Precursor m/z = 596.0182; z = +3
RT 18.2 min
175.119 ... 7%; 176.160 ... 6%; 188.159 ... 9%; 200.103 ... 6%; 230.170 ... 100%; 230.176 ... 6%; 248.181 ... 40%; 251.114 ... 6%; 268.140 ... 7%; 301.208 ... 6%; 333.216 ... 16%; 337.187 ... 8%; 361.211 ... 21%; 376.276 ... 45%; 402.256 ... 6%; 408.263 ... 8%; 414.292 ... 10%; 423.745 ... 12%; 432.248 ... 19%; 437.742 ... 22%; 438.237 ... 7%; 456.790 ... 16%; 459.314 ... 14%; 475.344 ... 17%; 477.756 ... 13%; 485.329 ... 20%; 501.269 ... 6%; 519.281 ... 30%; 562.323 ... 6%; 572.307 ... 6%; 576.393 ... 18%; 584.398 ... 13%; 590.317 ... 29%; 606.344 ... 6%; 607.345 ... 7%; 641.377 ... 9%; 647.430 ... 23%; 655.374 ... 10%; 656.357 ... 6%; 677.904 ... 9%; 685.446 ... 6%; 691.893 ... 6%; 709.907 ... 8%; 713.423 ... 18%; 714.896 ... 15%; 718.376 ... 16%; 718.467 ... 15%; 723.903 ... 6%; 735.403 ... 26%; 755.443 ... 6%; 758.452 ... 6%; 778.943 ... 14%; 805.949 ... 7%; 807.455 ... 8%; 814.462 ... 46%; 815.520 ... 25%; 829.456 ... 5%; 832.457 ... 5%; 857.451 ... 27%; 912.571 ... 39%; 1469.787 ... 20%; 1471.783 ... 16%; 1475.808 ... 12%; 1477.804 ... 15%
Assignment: [TMT6plex]-MASAQRPPAATVK[TMT6plex], 99%
Molecular formula: C72[13C]8H138N20[15N]2O21S; Calculated mass: 1785.0337 Da; Mass error: -0.5 ppm; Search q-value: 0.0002; Precursor neutral mass: 1785.033 Da
Fragment assignments: 230.170 (cleaved tag) | 376.276 (y1) | 912.571 (y7) | 519.281 (b3) | 590.317 (b4) | 857.451 (b6-NH3) | 815.520 (y6) | 647.430 (y4) | 437.742 (b6++) | 361.211 (b1) | 432.248 (b2) | 576.393 (y3) | 713.423 (y12++) | 475.344 (y2) | 718.376 (b5) | 333.216 (a1) | 456.790 (y7++) | 718.467 (y5) | 477.756 (b7-NH3++) | 677.904 (y11++) | 337.187 (internal PPAA) | 408.263 (y6++) | 438.237 (internal PPAAT) | 562.323 (a4) | 200.103 (internal AQ) | 656.357 (b11++) | 572.307 (b4-H2O) | 501.269 (b3-H2O)

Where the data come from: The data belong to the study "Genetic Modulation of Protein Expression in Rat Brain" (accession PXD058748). Source organism: Rattus norvegicus. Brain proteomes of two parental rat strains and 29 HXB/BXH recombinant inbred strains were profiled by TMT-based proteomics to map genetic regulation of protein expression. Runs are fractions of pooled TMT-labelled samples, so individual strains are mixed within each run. Experimental condition: material: whole brain. Digest: trypsin. Precursors were fragmented using HCD; instrument: Orbitrap Fusion.